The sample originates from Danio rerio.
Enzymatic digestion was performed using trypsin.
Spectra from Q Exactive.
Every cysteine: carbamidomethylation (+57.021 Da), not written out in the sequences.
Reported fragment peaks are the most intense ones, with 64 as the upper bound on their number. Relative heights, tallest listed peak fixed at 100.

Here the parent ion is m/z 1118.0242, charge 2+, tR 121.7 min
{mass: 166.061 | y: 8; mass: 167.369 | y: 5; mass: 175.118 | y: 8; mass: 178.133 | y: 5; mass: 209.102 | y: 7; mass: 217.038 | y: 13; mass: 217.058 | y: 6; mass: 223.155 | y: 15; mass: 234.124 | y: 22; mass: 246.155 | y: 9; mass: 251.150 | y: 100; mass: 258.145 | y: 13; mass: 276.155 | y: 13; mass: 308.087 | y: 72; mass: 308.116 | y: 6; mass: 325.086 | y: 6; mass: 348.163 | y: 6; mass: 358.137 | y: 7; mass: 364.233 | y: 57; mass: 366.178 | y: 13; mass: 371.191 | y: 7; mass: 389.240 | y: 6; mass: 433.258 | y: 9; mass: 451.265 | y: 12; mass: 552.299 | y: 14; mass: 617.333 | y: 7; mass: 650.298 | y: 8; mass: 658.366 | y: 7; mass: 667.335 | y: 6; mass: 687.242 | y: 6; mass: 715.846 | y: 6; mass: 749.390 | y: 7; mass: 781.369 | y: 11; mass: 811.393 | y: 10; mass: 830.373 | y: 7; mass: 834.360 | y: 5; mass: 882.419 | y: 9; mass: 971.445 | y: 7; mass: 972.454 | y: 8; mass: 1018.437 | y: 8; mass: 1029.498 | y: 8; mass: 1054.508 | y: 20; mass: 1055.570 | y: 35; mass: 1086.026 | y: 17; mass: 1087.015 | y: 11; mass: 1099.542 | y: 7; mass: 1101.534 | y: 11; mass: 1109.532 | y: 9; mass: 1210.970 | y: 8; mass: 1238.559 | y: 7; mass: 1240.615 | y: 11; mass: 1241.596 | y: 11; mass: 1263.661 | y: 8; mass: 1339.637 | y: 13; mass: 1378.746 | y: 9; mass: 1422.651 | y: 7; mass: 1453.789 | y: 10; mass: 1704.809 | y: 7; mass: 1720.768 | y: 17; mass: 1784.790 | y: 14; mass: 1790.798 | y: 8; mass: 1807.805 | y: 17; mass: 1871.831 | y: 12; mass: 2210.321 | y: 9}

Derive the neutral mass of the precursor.
The value is 2234.034 Da, the product of (m/z − 1.00728) and 2.

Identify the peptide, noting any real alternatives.
  LHISPSNM[Oxidation]TNQNTNDYLEK, very high, 99%

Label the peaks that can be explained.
{"276.155": "y_2", "389.240": "y_3", "552.299": "y_4", "667.335": "y_5", "781.369": "y_6", "882.419": "y_7", "1238.559": "y_10", "1784.790": "y_15", "1871.831": "y_16", "251.150": "b_2", "364.233": "b_3", "451.265": "b_4", "749.390": "b_7", "258.145": "y_2-H2O", "650.298": "y_5-NH3", "1422.651": "y_12-CH4SO", "1720.768": "y_15-CH4SO", "1807.805": "y_16-CH4SO", "433.258": "b_4-H2O", "617.333": "b_6-H2O", "971.445": "b_17-H2O++", "223.155": "a_2", "1086.026": "precursor-CH4SO++"}